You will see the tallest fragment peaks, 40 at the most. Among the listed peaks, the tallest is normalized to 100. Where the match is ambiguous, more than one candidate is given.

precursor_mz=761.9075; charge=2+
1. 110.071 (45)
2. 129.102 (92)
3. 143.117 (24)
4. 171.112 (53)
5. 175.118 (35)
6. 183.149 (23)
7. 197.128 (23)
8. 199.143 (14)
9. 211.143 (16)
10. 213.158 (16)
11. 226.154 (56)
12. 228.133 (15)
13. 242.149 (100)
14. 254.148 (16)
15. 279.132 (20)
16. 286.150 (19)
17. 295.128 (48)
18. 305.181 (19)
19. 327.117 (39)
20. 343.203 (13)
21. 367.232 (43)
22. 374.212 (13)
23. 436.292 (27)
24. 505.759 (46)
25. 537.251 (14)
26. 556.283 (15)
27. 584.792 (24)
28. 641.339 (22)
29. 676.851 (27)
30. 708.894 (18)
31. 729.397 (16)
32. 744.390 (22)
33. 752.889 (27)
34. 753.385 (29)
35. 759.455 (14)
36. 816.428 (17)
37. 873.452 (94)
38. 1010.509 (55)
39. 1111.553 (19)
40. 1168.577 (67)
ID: GLAIGTHGSNIQQAR
Confidence: high
Formula: C63H107N23O21 | Explained intensity: 55% | Cleavages seen: 10 of 14 | Measured neutral mass: 1521.800 Da
Fragment assignments: 175.12 (y1), 374.21 (y3), 729.40 (y6), 816.43 (y7), 873.45 (y8), 1010.51 (y9), 505.76 (y9++), 1111.55 (y10), 556.28 (y10++), 1168.58 (y11), 584.79 (y11++), 641.34 (y12++), 676.85 (y13++), 171.11 (b2), 242.15 (b3), 143.12 (a2), 753.39 (parent-NH3++), 228.13 (internal-NI), 110.07 (immonium H)

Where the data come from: The analysed material came from Homo sapiens. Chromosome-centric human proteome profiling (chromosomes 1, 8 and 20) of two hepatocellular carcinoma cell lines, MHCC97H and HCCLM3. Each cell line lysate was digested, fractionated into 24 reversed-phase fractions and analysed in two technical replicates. Sample details: run type: fraction series; strain: MHCC97H; material: cells; health: hepatocellular carcinoma; method: Q Exactive, data-dependent LC-MS/MS. Ions fragmented via HCD.